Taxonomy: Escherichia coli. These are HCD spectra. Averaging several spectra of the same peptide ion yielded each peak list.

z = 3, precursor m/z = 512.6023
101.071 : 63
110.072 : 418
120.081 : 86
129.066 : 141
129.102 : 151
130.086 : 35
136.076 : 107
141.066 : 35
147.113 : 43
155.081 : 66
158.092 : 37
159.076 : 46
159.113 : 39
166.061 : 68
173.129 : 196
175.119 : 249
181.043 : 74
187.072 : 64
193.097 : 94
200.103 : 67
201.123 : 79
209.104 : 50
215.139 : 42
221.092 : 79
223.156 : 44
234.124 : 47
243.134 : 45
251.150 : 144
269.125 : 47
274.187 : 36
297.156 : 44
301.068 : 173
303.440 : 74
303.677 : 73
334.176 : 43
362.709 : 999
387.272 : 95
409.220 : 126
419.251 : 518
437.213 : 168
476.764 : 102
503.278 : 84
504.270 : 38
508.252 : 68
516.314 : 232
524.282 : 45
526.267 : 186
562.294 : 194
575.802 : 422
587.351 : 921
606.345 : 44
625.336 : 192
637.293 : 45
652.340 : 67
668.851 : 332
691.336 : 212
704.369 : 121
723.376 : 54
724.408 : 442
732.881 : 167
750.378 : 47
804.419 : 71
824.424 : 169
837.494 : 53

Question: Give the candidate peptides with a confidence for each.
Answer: AGASVVTQTDQRFR (prob. 99%)

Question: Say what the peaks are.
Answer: a2 at 101.071 | imm F at 120.081 | b2 at 129.066 | y1-NH3 at 158.092 | y1 at 175.119 | b3 at 200.103 | b4-H2O at 269.125 | y4 2+ at 303.677 | y8 2+ at 526.267 | y9 2+ at 575.802 | y4 at 606.345 | y10 2+ at 625.336 | y11 2+ at 668.851 | y12 2+ at 704.369 | y13 2+ at 732.881 | y6-H2O at 804.419

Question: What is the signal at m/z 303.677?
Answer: m/z 303.677: y4 2+, the last 4 residues (QRFR), charge 2+.